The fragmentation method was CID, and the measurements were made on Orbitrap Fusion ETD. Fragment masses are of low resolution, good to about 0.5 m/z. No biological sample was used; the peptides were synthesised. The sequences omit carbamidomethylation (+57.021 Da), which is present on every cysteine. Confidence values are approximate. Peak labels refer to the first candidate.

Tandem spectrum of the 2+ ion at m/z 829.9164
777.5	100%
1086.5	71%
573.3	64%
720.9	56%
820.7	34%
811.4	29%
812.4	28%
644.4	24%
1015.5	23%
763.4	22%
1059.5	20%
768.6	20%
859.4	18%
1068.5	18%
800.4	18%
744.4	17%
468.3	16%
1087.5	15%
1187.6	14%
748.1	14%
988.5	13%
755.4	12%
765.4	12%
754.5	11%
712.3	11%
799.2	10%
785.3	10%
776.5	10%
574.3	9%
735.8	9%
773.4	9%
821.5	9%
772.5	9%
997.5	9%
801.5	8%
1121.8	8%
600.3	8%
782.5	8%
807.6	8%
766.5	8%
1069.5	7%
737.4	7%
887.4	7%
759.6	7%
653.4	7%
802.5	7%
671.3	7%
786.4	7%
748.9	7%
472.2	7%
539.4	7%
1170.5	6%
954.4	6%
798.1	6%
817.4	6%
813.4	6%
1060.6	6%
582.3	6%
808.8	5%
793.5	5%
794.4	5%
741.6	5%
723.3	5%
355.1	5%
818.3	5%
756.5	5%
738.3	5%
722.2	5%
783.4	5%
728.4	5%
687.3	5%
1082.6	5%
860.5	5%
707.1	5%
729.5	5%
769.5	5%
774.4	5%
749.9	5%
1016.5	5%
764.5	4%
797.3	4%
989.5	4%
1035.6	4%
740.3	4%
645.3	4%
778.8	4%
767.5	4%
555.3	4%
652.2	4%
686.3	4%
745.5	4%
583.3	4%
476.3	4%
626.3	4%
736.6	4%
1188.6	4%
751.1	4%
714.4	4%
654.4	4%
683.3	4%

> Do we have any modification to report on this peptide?
Nope.

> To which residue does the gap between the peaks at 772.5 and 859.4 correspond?
The gap comes to 86.9. The residue that fits is serine (S), residue mass 87.0.

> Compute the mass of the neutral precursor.
The m/z less the proton mass (1.00728), all multiplied by 2, is 1657.818 Da.

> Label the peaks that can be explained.
476.3 → y4
573.3 → y5 +P
644.4 → y6 +A
772.5 → y7 +Q
859.4 → y8 +S
988.5 → y9 +E
1059.5 → y10 +A
1187.6 → y11 +Q
472.2 → b5
600.3 → b6 +Q
671.3 → b7 +A
800.4 → b8 +E
887.4 → b9 +S
1015.5 → b10 +Q
1086.5 → b11 +A
720.9 → b14²⁺ +PKE
777.5 → b15²⁺ +L
555.3 → y5-H2O
626.3 → y6-H2O
754.5 → y7-H2O
755.4 → y7-NH3
582.3 → b6-H2O
653.4 → b7-H2O
997.5 → b10-H2O
1068.5 → b11-H2O
820.7 → p-H2O²⁺
574.3 → y5 isotope
645.3 → y6 isotope
756.5 → y7-NH3 isotope
801.5 → b8 isotope
860.5 → y8 isotope
989.5 → y9 isotope
1016.5 → b10 isotope
1060.6 → y10 isotope
1087.5 → b11 isotope
1188.6 → y11 isotope

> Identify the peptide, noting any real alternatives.
TGEALQAESQAPKELS (confidence 99%)

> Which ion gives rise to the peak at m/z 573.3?
That's y5 at m/z 573.3, in other words the last 5 residues (PKELS), charge 1+.

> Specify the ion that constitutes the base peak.
Peak m/z 777.5 -> b15²⁺: the first 15 residues (TGEALQAESQAPKEL), charge 2+.